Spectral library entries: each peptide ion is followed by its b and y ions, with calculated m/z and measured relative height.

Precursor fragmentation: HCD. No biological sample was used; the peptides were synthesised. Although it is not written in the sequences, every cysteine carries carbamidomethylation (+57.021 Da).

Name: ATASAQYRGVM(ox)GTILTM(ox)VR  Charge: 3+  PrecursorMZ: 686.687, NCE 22
173.092 = 349 b2+
175.119 = 51 y1+
244.129 = 30 b3+
274.187 = 63 y2+
318.181 = 36 y5++
331.161 = 154 b4+
374.723 = 38 y6++
402.198 = 96 b5+
421.223 = 101 y3+
503.259 = 74 b10++
522.270 = 414 y4+
527.275 = 141 y9++
530.257 = 77 b6+
576.777 = 179 b11++
605.288 = 78 b12++
635.354 = 710 y5+
655.812 = 263 b13++
683.371 = 194 y12++
693.320 = 31 b7+
712.354 = 112 b14++
748.439 = 304 y6+
764.902 = 529 y13++
768.896 = 88 b15++
819.419 = 43 b16++
828.932 = 845 y14++
849.486 = 97 y7+
864.450 = 786 y15++
906.508 = 260 y8+
907.966 = 999 y16++
943.485 = 936 y17++
994.009 = 30 y18++
1005.511 = 101 b10+
1053.543 = 111 y9+
1152.547 = 31 b11+
1209.568 = 27 b12+
1310.616 = 27 b13+

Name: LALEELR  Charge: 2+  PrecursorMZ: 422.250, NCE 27
175.119 = 45 y1+
185.128 = 417 b2+
288.203 = 116 y2+
298.213 = 35 b3+
330.190 = 109 y5++
365.708 = 6 y6++
417.246 = 169 y3+
427.255 = 7 b4+
546.288 = 415 y4+
659.372 = 999 y5+
730.409 = 542 y6+

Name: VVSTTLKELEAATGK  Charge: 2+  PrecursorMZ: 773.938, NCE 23
147.113 = 115 y1+
199.144 = 205 b2+
204.134 = 300 y2+
286.176 = 57 b3+
305.182 = 223 y3+
376.219 = 124 y4+
447.256 = 240 y5+
488.271 = 48 b5+
576.299 = 100 y6+
580.830 = 27 y11++
601.356 = 116 b6+
631.354 = 177 y12++
672.374 = 38 b13++
674.870 = 999 y13++
689.383 = 86 y7+
724.404 = 210 y14++
818.425 = 307 y8+
858.493 = 78 b8+
946.520 = 371 y9+
971.577 = 64 b9+
1059.604 = 166 y10+
1100.620 = 93 b10+
1160.652 = 102 y11+
1171.657 = 70 b11+
1242.694 = 96 b12+
1261.700 = 38 y12+
1343.742 = 84 b13+
1348.732 = 197 y13+

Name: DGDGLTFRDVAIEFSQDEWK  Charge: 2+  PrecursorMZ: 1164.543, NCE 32
147.113 = 244 y1+
333.192 = 659 y2+
462.235 = 277 y3+
577.262 = 259 y4+
792.352 = 297 y6+
935.952 = 112 y15++
939.421 = 302 y7+
977.432 = 213 b9+
1021.005 = 763 y17++
1068.463 = 264 y8+
1076.501 = 234 b10+
1107.029 = 589 y19++
1147.538 = 999 b11+
1252.584 = 169 y10+
1260.622 = 463 b12+
1389.664 = 444 b13+
1536.733 = 263 b14+
1751.823 = 135 b16+
1866.850 = 207 b17+
1995.893 = 184 b18+

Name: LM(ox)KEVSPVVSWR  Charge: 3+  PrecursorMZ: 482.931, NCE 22
175.119 = 17 y1+
181.103 = 4 y2++
224.619 = 13 y3++
261.127 = 34 b2+
274.153 = 95 y4++
309.170 = 11 b5++
352.686 = 123 b6++
361.198 = 65 y2+
372.214 = 837 y6++
389.222 = 9 b3+
401.212 = 437 b7++
415.730 = 94 y7++
448.230 = 467 y3+
450.747 = 388 b8++
500.281 = 92 b9++
518.264 = 18 b4+
543.797 = 14 b10++
547.299 = 999 y4+
593.833 = 100 y10++
617.333 = 65 b5+
646.367 = 187 y5+
667.350 = 114 y11++
704.365 = 269 b6+
743.420 = 270 y6+
801.417 = 12 b7+
830.452 = 20 y7+
900.486 = 119 b8+

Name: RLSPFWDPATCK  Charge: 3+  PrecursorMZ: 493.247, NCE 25
147.113 = 22 y1+
179.116 = 2 b3++
227.642 = 54 b4++
270.192 = 24 b2+
288.644 = 639 y5++
301.176 = 10 b5++
307.143 = 53 y2+
346.158 = 97 y6++
357.224 = 195 b3+
394.216 = 58 b6++
408.191 = 99 y3+
439.197 = 29 y7++
451.730 = 29 b7++
454.277 = 32 b4+
479.228 = 128 y4+
500.256 = 5 b8++
561.258 = 3 y9++
576.281 = 999 y5+
601.346 = 926 b5+
666.314 = 3 b11++
691.308 = 224 y6+
787.425 = 100 b6+
877.387 = 102 y7+
902.452 = 269 b7+
1024.456 = 3 y8+

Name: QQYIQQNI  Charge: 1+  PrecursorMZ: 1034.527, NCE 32
246.145 = 150 y2+
257.124 = 999 b2+
420.188 = 762 b3+
533.272 = 199 b4+
661.330 = 98 b5+

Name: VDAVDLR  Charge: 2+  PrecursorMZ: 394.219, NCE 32
175.119 = 136 y1+
215.103 = 237 b2+
286.140 = 100 b3+
288.203 = 999 y2+
403.230 = 125 y3+
502.298 = 73 y4+
573.336 = 428 y5+
688.362 = 484 y6+

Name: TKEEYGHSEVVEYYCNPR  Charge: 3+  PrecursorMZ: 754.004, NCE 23
230.150 = 148 b2+
272.172 = 121 y2+
355.158 = 25 y5++
359.193 = 55 b3+
386.215 = 102 y3+
423.193 = 60 b7++
436.690 = 113 y6++
466.709 = 30 b8++
488.235 = 26 b4+
501.211 = 69 y7++
531.230 = 229 b9++
546.245 = 340 y4+
550.745 = 87 y8++
580.765 = 661 b10++
600.279 = 28 y9++
630.299 = 874 b11++
694.820 = 999 b12++
708.317 = 28 y11++
708.320 = 28 b6+
709.309 = 522 y5+
776.352 = 581 b13++
776.846 = 443 y12++
805.357 = 67 y13++
845.379 = 56 b7+
857.883 = 276 b14++
872.372 = 623 y6+
886.888 = 82 y14++
937.899 = 88 b15++
951.410 = 113 y15++
994.920 = 93 b16++
1001.415 = 617 y7+
1015.931 = 550 y16++
1061.453 = 26 b9+
1100.483 = 249 y8+
1160.522 = 84 b10+
1199.551 = 58 y9+
1259.590 = 65 b11+
1388.633 = 23 b12+

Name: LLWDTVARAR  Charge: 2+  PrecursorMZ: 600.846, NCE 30
175.119 = 230 y1+
227.175 = 175 b2+
337.209 = 999 y6++
394.722 = 26 y7++
413.255 = 34 b3+
473.294 = 25 y4+
487.762 = 505 y8++
528.282 = 28 b4+
544.304 = 238 y9++
572.363 = 18 y5+
673.410 = 133 y6+
788.437 = 101 y7+
955.536 = 73 b8+
974.517 = 133 y8+
1026.573 = 104 b9+

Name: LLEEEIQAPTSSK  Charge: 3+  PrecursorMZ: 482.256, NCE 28
147.113 = 93 y1+
227.175 = 190 b2+
260.142 = 819 y5++
295.661 = 80 y6++
321.177 = 37 y3+
356.218 = 94 b3+
422.225 = 113 y4+
485.261 = 185 b4+
519.277 = 999 y5+
590.314 = 579 y6+
614.303 = 699 b5+
718.373 = 145 y7+
727.387 = 317 b6+
831.457 = 49 y8+
855.446 = 102 b7+
926.483 = 51 b8+
960.500 = 41 y9+

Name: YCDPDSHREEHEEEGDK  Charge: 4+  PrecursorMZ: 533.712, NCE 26
147.113 = 88 y1+
319.161 = 35 y3+
324.101 = 129 b2+
439.128 = 117 b3+
486.699 = 54 y8++
494.547 = 362 y12+++
519.200 = 40 b12+++
565.240 = 904 y14+++
603.582 = 958 y15+++
656.926 = 999 y16+++
662.578 = 118 b16+++
706.289 = 43 y6+
741.316 = 75 y12++
798.830 = 53 y13++
847.356 = 261 y14++